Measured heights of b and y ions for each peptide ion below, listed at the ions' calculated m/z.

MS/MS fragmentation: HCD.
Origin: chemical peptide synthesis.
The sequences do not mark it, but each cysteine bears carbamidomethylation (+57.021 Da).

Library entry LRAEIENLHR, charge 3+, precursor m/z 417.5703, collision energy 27
(156.593 11) <y2²⁺>
(175.119 30) <y1>
(213.135 15) <y3²⁺>
(235.640 12) <b4²⁺>
(270.156 16) <y4²⁺>
(270.192 6) <b2>
(292.182 2) <b5²⁺>
(312.178 66) <y2>
(334.677 6) <y5²⁺>
(341.230 4) <b3>
(356.703 5) <b6²⁺>
(391.219 5) <y6²⁺>
(413.725 3) <b7²⁺>
(425.262 34) <y3>
(470.272 100) <b4>
(491.259 1) <y8²⁺>
(538.796 1) <b9²⁺>
(539.305 53) <y4>
(569.310 1) <y9²⁺>
(583.356 44) <b5>
(668.347 14) <y5>
(712.399 20) <b6>
(826.442 17) <b7>
(939.526 3) <b8>

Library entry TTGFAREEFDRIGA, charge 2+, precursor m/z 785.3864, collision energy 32
(147.076 6) <y2>
(203.103 16) <b2>
(260.124 4) <b3>
(260.160 5) <y3>
(407.193 4) <b4>
(416.262 60) <y4>
(531.289 4) <y5>
(546.775 4) <y9²⁺>
(634.331 6) <b6>
(655.810 39) <b11²⁺>
(678.357 16) <y6>
(684.339 7) <y12²⁺>
(734.863 4) <y13²⁺>
(740.863 7) <b13²⁺>
(763.373 100) <b7>
(807.400 14) <y7>
(892.416 13) <b8>
(936.442 14) <y8>
(1039.484 5) <b9>
(1154.511 40) <b10>

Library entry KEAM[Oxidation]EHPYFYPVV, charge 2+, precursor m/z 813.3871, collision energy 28
(118.086 2) <y1>
(217.155 6) <y2>
(258.145 1) <b2>
(314.207 100) <y3>
(420.189 2) <b7²⁺>
(477.271 22) <y4>
(501.721 14) <b8²⁺>
(575.255 32) <b9²⁺>
(605.260 2) <b5>
(656.787 57) <b10²⁺>
(705.313 42) <b11²⁺>
(742.319 26) <b6>
(754.848 40) <b12²⁺>
(839.372 2) <b7>
(884.455 5) <y7>
(1002.435 7) <b8>
(1149.503 17) <b9>
(1312.567 36) <b10>
(1368.629 1) <y11>

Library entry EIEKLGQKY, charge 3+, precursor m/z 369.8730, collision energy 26
(182.081 95) <y1>
(243.134 8) <b2>
(248.132 4) <y4²⁺>
(304.674 5) <y5²⁺>
(310.176 49) <y2>
(368.721 64) <y6²⁺>
(433.243 100) <y7²⁺>
(438.235 9) <y3>
(463.769 6) <b8²⁺>
(489.785 13) <y8²⁺>
(495.256 74) <y4>
(608.340 40) <y5>

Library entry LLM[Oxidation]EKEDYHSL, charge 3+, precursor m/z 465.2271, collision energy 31
(110.071 100) <immonium H>
(132.102 26) <y1>
(219.134 55) <y2>
(227.175 21) <b2>
(356.193 38) <y3>
(374.211 3) <b3>
(446.214 16) <y7²⁺>
(510.735 10) <y8²⁺>
(584.253 91) <y9²⁺>
(631.348 5) <b5>
(631.790 39) <b10²⁺>
(634.283 22) <y5>
(640.795 83) <y10²⁺>
(763.326 44) <y6>
(891.421 27) <y7>
(1020.463 32) <y8>

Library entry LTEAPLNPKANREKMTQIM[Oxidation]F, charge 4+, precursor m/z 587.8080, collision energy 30
(166.086 100) <y1>
(215.139 54) <b2>
(313.122 42) <y2>
(344.182 3) <b3>
(415.219 4) <b4>
(426.206 6) <y3>
(512.271 3) <b5>
(565.307 5) <b15³⁺>
(641.675 7) <b17³⁺>
(645.338 68) <y16³⁺>
(669.017 35) <y17³⁺>
(712.031 20) <y18³⁺>
(745.714 23) <y19³⁺>
(805.413 20) <y13²⁺>
(847.456 12) <b15²⁺>
(862.435 12) <y14²⁺>
(918.977 5) <y15²⁺>
(962.009 8) <b17²⁺>
(967.503 50) <y16²⁺>
(1003.022 14) <y17²⁺>

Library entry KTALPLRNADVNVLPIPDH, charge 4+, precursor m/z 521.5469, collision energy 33
(156.077 31) <y1>
(230.150 2) <b2>
(271.104 8) <y2>
(289.650 10) <y5²⁺>
(346.192 2) <y6²⁺>
(360.877 1) <b10³⁺>
(368.156 100) <y3>
(414.271 5) <b4>
(481.241 4) <y4>
(540.812 25) <b10²⁺>
(578.293 38) <y5>
(590.346 22) <b11²⁺>
(647.367 80) <b12²⁺>
(691.377 2) <y6>
(696.902 20) <b13²⁺>
(1293.727 2) <b12>

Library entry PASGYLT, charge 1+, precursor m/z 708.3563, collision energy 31
(169.097 36) <b2>
(233.150 15) <y2>
(256.129 45) <b3>
(313.151 48) <b4>
(476.214 100) <b5>
(589.298 36) <b6>

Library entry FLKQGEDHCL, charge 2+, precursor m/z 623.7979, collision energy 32
(132.102 3) <y1>
(261.160 18) <b2>
(292.133 55) <y2>
(389.255 8) <b3>
(429.191 41) <y3>
(478.235 13) <b8²⁺>
(493.722 71) <y8²⁺>
(517.313 21) <b4>
(544.218 17) <y4>
(550.264 25) <y9²⁺>
(558.251 23) <b9²⁺>
(673.261 6) <y5>
(703.377 4) <b6>
(730.282 80) <y6>
(818.404 14) <b7>
(858.341 42) <y7>
(955.463 21) <b8>
(986.436 100) <y8>
(1099.520 8) <y9>

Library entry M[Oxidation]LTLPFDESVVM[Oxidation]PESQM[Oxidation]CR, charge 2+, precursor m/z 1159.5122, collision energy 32
(175.119 3) <y1>
(261.127 100) <b2>
(335.150 2) <y2>
(362.174 60) <b3>
(475.258 10) <b4>
(482.185 2) <y3>
(697.276 19) <y5>
(922.387 18) <y15²⁺>
(923.371 98) <y7>
(1070.406 38) <y8>
(1169.475 30) <y9>
(1268.543 8) <y10>
(1355.575 12) <y11>
(1484.618 8) <y12>
(1599.645 7) <y13>
(1746.713 3) <y14>
(1843.766 35) <y15>

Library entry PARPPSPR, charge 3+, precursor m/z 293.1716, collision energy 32
(163.103 4) <b3²⁺>
(169.097 11) <b2>
(175.119 25) <y1>
(211.629 4) <b4²⁺>
(228.632 4) <y4²⁺>
(272.172 23) <y2>
(277.158 32) <y5²⁺>
(303.672 2) <b6²⁺>
(325.198 8) <b3>
(352.198 3) <b7²⁺>
(355.209 13) <y6²⁺>
(359.204 13) <y3>
(390.727 92) <y7²⁺>
(422.251 2) <b4>
(456.257 40) <y4>
(553.309 100) <y5>